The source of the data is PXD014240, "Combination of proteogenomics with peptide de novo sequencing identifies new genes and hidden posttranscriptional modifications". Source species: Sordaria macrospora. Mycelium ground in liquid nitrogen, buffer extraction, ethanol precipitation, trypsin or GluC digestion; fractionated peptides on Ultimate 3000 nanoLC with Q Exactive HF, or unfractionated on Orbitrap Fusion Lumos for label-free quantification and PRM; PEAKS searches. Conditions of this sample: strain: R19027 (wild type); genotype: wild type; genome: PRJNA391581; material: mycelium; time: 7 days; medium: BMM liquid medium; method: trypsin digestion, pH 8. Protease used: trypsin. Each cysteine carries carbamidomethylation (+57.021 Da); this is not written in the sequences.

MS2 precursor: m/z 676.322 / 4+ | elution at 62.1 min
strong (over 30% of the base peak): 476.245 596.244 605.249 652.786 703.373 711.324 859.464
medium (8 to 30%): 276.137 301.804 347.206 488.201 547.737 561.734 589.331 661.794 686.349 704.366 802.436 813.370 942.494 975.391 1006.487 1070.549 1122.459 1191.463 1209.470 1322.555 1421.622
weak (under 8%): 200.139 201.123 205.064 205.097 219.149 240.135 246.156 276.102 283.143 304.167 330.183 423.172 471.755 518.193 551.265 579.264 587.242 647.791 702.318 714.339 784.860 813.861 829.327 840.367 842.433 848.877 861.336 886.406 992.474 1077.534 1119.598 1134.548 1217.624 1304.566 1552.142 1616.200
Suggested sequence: GVHDGHEENFSIVFGAM(ox)GVNLETAR - 99%
Calculated monoisotopic mass: 2701.2555 Da
Intensity explained: 85%
From protein: Vacuolar proton pump subunit B (SMACR_06242, A0A8S8ZRD6)
Protein positions: 193-217
Protein's organism: Sordaria macrospora
Measured neutral mass: 2701.259 Da
Labelled peaks:
m/z 703.373: y6
m/z 859.464: y8
m/z 596.244: b11-H2O(2+)
m/z 652.786: b12-H2O(2+)
m/z 476.245: y4
m/z 605.249: b11(2+)
m/z 711.324: b13(2+)
m/z 661.794: b12(2+)
m/z 589.331: y5
m/z 942.494: y9-CH4SO
m/z 813.370: b15(2+)
m/z 561.734: b10(2+)
m/z 347.206: y3
m/z 1191.463: b11-H2O
m/z 686.349: y6-NH3
m/z 1421.622: b13
m/z 802.436: y7
m/z 488.201: b9(2+)
m/z 1322.555: b12
m/z 1209.470: b11
m/z 975.391: b9
m/z 1006.487: y9
m/z 1122.459: b10
m/z 205.064: M(ox)G internal
m/z 1134.548: y11
m/z 1304.566: b12-H2O
m/z 1217.624: y12-CH4SO
m/z 276.102: GAM(ox) internal
m/z 848.877: b16(2+)
m/z 702.318: b13-H2O(2+)
m/z 205.097: b4(2+)
m/z 423.172: FGAM(ox) internal
m/z 861.336: b8
m/z 201.123: SI internal
m/z 304.167: VFG internal
m/z 784.860: b14(2+)
m/z 842.433: y8-NH3
m/z 1077.534: y10
m/z 246.156: y2
m/z 330.183: y3-NH3
m/z 840.367: b16-NH3(2+)